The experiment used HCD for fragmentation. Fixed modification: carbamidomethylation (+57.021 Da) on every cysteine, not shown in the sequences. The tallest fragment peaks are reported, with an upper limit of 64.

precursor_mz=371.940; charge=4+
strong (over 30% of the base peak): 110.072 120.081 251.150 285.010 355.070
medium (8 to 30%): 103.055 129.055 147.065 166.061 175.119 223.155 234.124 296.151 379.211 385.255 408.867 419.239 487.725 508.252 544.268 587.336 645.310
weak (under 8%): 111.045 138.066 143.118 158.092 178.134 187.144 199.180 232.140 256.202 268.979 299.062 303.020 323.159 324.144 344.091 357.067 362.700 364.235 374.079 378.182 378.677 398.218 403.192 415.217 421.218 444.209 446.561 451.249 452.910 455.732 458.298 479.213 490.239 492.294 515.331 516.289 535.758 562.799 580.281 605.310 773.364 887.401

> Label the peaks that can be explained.
175.12 = y1, 232.14 = y2, 379.21 = y3, 508.25 = y4, 645.31 = y5, 323.16 = y5(2+), 773.36 = y6, 444.21 = y7(2+), 487.73 = y8(2+), 544.27 = y9(2+), 408.87 = y10(3+), 446.56 = y11(3+), 398.22 = b3, 158.09 = y1-NH3, 490.24 = y4-H2O, 378.18 = y6-H2O(2+), 378.68 = y6-NH3(2+), 479.21 = y8-NH3(2+), 535.76 = y9-NH3(2+), 223.16 = LH-CO internal, 251.15 = LH internal, 364.24 = LHL internal, 110.07 = imm. H, 120.08 = imm. F

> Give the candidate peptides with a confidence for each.
1) FLHLSNQHEFGR - confident, 99%

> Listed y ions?
y1, y2, y3, y4, y5, y6, y7, y8, y9, y10 and y11.

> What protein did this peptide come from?
Multifunctional procollagen lysine hydroxylase and glycosyltransferase LH3 (PLOD3, O60568), residues 503 to 514.

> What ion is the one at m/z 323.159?
The ion at m/z 323.159 is y5(2+), corresponding to the last 5 residues (HEFGR), charge 2+.

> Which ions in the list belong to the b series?
b3.